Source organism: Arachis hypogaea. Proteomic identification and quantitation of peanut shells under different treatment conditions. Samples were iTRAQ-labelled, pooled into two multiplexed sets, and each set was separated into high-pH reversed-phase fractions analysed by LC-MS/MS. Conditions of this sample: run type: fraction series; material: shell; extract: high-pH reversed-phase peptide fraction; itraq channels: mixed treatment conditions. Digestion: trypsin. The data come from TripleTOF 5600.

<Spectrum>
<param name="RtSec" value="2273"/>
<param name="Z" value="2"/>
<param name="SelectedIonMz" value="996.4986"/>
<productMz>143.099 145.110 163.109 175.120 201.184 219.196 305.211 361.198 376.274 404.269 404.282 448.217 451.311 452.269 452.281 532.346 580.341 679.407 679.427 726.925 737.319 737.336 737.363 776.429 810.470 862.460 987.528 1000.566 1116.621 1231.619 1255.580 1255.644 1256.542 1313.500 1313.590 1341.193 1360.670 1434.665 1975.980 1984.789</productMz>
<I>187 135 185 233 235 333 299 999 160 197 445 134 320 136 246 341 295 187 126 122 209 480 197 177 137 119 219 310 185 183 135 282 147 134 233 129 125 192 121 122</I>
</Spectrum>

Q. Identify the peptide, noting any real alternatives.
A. (itraq8)-FQVGGSPYDGFGDWR, 99%

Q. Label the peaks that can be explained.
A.
175.120 y1
305.211 cleaved tag
361.198 y2
452.281 b1
580.341 b2
679.407 b3
737.336 y6
776.429 b5-NH3
862.460 b6-H2O
1255.644 b9
1256.542 y11

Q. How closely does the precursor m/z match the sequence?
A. That is an error of +17.4 ppm, since the calculated m/z is 996.4813.